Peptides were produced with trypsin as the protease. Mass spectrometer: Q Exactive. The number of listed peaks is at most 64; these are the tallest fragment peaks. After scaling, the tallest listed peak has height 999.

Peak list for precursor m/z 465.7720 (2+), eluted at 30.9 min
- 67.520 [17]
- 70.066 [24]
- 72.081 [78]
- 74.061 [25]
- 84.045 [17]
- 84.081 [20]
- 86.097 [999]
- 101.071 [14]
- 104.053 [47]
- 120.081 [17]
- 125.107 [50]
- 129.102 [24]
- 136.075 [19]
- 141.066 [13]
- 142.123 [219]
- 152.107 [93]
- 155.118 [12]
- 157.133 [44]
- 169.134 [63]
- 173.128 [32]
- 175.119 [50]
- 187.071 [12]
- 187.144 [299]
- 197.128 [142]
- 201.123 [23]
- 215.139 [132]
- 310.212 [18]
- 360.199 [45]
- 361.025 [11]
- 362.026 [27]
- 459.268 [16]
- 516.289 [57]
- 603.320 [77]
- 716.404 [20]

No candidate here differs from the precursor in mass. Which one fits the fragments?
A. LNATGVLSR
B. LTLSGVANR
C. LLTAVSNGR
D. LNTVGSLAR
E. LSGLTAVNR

Pick B, LTLSGVANR. How many b and y ions does each candidate match? 1 for A, 7 for B, 2 for C, 1 for D and 3 for E.

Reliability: 0.99
Ion assignments: imm V (72.081), imm T (74.061), imm L/I (86.097), int(LS-CO) (173.128), y1 (175.119), a2 (187.144), b2-H2O (197.128), int(LS) (201.123), b2 (215.139), b3-H2O (310.212), y3 (360.199), y4 (459.268), y5 (516.289), y6 (603.320), y7 (716.404)